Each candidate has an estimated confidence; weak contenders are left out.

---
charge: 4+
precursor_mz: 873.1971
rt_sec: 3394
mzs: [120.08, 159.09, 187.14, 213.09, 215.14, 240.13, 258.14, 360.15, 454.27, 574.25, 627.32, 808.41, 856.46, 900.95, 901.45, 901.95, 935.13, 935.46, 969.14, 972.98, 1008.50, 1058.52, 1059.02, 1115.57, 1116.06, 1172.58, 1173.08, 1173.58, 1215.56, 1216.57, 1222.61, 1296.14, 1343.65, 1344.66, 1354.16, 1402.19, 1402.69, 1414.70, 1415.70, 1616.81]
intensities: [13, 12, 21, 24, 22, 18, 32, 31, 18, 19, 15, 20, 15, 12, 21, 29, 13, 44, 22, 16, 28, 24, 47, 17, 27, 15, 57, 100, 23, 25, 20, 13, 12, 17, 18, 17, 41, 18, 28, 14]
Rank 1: none found

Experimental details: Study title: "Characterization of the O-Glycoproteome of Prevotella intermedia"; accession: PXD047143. Organism of origin: Prevotella intermedia ATCC 25611 = DSM 20706. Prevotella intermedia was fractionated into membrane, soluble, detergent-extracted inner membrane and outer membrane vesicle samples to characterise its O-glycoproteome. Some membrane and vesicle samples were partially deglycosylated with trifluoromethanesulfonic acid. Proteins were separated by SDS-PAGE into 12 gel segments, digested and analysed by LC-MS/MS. Experimental condition: strain: ATCC 25611. Digested with trypsin. The peptides were measured on Orbitrap Fusion Lumos.